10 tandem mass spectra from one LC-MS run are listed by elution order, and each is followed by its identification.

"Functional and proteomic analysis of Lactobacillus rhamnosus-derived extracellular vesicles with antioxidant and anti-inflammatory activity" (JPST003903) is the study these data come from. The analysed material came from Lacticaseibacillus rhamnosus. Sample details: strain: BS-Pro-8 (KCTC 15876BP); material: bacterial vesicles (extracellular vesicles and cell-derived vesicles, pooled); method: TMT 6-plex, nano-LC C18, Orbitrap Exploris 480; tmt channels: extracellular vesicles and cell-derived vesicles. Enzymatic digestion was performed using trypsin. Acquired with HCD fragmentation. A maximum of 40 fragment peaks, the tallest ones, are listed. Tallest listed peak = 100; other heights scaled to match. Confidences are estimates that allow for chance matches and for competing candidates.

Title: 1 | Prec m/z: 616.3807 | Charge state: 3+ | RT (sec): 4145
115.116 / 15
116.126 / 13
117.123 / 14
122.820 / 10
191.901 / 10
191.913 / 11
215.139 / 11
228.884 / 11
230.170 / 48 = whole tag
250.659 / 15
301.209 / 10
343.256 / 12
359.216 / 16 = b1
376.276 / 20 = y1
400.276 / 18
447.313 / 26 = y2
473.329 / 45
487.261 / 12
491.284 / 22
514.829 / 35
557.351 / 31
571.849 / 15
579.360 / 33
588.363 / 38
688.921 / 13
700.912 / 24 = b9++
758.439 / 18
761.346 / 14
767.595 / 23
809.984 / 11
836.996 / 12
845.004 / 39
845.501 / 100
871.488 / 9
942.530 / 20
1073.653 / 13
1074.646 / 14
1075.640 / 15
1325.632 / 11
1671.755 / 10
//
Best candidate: (tmt)-EITGQGLK(tmt)DAK(tmt)
Match confidence: 0.90
Alternative assignments: -
Modifications: a TMT 6/10/11-plex tag on the N-terminus, a TMT 6/10/11-plex tag on K8 and a TMT 6/10/11-plex tag on K11
Intensity explained: 16%

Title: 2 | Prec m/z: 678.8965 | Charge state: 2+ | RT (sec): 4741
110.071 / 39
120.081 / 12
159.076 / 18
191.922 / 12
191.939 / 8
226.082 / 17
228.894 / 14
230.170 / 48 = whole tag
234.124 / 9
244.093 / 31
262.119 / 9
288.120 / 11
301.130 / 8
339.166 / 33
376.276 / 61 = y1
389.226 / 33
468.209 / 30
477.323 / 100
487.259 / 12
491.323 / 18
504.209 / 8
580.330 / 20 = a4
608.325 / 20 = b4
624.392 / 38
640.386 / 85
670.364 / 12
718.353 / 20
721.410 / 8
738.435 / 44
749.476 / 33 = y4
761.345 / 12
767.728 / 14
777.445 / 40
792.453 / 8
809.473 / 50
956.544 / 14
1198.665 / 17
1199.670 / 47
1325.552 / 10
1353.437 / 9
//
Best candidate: (tmt)-GTGYPYIK(tmt)
Match confidence: 0.90
Alternative assignments: -
Modifications: a TMT 6/10/11-plex tag on the N-terminus and a TMT 6/10/11-plex tag on K8
Intensity explained: 18%

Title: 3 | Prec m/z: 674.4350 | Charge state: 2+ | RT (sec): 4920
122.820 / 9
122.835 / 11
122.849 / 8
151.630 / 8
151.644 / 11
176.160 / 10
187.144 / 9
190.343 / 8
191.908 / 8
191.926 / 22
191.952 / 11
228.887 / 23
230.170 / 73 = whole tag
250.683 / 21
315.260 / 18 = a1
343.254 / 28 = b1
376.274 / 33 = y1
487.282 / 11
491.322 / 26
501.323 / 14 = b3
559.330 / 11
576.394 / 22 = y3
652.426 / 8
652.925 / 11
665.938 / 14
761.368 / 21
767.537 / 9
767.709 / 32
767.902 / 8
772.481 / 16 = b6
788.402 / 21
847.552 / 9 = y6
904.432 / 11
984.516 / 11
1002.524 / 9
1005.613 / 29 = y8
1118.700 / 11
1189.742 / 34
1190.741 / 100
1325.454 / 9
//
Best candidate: (tmt)-LGTTAVTVK(tmt)
Match confidence: 0.99
Alternative assignments: -
Modifications: a TMT 6/10/11-plex tag on the N-terminus and a TMT 6/10/11-plex tag on K9
Intensity explained: 32%

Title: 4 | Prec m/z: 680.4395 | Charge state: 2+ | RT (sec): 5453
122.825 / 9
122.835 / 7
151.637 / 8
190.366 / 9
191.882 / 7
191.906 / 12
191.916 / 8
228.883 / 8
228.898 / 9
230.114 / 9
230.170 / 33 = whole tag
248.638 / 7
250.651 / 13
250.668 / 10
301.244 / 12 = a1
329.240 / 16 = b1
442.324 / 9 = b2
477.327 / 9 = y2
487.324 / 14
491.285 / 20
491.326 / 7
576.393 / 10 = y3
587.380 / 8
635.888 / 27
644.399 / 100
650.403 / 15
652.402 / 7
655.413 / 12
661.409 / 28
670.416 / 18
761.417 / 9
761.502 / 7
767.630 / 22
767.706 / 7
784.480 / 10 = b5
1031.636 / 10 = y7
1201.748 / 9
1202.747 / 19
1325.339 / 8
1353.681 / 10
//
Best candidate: (tmt)-VIENVVTK(tmt)
Match confidence: 0.90
Alternative assignments: -
Modifications: a TMT 6/10/11-plex tag on the N-terminus and a TMT 6/10/11-plex tag on K8
Intensity explained: 19%

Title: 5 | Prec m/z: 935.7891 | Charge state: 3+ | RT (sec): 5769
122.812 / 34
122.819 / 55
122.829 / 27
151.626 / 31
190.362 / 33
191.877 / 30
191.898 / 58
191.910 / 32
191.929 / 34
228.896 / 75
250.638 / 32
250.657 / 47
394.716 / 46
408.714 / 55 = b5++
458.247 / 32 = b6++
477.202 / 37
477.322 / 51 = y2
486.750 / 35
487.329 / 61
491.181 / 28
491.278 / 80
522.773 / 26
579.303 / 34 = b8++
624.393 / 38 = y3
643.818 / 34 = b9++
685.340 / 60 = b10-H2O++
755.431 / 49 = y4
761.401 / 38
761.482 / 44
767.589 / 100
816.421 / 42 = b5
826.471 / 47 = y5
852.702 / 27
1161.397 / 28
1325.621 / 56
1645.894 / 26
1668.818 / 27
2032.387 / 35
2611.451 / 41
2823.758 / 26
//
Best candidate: (tmt)-QTGYHVNQETFDSNEAMFTK(tmt)
Match confidence: 0.90
Alternative assignments: -
Modifications: a TMT 6/10/11-plex tag on the N-terminus and a TMT 6/10/11-plex tag on K20
Intensity explained: 26%

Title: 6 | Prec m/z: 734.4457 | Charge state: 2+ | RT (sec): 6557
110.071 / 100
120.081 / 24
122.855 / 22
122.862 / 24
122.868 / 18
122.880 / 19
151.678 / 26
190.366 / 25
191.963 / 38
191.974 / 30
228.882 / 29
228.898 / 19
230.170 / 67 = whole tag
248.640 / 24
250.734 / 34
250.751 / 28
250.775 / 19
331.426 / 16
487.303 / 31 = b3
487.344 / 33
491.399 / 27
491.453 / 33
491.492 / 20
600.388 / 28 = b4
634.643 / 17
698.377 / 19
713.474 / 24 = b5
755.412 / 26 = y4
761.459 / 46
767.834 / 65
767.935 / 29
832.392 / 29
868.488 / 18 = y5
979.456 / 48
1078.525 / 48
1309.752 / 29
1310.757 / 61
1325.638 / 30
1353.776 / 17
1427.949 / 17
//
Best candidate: (tmt)-SGLLLSYEK(tmt)
Match confidence: 0.90
Alternative assignments: -
Modifications: a TMT 6/10/11-plex tag on the N-terminus and a TMT 6/10/11-plex tag on K9
Intensity explained: 15%

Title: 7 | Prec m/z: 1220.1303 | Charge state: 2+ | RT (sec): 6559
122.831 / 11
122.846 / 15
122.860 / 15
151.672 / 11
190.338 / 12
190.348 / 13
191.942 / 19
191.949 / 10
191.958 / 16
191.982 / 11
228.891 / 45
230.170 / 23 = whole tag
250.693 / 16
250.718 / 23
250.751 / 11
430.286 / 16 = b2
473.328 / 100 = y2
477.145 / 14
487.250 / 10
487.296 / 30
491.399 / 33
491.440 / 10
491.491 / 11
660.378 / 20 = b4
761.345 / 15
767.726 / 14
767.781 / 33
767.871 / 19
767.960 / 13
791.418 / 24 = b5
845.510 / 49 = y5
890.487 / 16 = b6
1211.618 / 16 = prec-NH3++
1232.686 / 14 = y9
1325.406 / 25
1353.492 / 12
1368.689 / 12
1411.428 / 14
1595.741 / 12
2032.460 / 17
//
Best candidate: (tmt)-TVTEMVSDDGTTQPFQPK(tmt)
Match confidence: 0.90
Alternative assignments: -
Modifications: a TMT 6/10/11-plex tag on the N-terminus and a TMT 6/10/11-plex tag on K18
Intensity explained: 35%

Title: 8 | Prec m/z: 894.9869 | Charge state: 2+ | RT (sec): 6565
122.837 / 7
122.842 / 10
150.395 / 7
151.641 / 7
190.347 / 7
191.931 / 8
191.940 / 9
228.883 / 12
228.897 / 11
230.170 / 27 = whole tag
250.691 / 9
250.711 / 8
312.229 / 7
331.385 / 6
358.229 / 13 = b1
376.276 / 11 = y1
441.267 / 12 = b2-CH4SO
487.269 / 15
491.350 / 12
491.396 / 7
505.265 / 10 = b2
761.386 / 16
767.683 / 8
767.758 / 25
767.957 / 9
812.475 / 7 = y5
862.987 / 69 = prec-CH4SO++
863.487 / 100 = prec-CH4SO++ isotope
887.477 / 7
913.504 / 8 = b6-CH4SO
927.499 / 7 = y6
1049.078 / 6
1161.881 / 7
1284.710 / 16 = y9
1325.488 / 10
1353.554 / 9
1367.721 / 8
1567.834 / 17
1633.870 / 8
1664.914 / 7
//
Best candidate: (tmt)-QM(ox)PFIDTTFSK(tmt)
Match confidence: 0.90
Alternative assignments: -
Modifications: a TMT 6/10/11-plex tag on the N-terminus, oxidation on M2 and a TMT 6/10/11-plex tag on K11
Intensity explained: 50%

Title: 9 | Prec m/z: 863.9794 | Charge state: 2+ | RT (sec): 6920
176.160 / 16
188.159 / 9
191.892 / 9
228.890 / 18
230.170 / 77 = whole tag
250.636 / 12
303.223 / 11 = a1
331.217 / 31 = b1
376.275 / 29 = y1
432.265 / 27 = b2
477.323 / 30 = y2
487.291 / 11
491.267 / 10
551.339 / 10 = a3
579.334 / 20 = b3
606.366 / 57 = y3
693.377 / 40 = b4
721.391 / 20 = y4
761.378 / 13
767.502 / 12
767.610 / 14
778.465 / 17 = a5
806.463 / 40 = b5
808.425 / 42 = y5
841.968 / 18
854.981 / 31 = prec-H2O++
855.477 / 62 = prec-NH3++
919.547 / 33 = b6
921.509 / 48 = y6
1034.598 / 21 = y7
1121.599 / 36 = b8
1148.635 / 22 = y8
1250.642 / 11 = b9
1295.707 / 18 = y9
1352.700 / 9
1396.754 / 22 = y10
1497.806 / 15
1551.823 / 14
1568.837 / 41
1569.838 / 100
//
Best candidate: (tmt)-TTFNLLSDETK(tmt)
Match confidence: 0.90
Alternative assignments: -
Modifications: a TMT 6/10/11-plex tag on the N-terminus and a TMT 6/10/11-plex tag on K11
Intensity explained: 70%

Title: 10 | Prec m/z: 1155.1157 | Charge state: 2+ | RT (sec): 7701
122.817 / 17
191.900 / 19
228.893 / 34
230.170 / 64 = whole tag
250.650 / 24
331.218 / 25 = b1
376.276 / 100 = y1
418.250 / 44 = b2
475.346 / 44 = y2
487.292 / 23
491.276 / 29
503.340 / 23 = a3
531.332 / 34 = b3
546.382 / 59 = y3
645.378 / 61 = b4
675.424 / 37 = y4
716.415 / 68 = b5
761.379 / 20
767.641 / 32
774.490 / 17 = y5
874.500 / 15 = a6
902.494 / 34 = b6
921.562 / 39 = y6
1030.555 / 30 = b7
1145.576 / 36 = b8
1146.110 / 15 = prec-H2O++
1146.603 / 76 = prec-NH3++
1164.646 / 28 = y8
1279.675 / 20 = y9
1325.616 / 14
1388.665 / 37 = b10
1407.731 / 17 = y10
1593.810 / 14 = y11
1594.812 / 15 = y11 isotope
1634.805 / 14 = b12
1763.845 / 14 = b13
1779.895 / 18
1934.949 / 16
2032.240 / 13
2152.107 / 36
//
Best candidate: (tmt)-TSINAWQDQDFVEAVK(tmt)
Match confidence: 0.99
Alternative assignments: -
Modifications: a TMT 6/10/11-plex tag on the N-terminus and a TMT 6/10/11-plex tag on K16
Intensity explained: 77%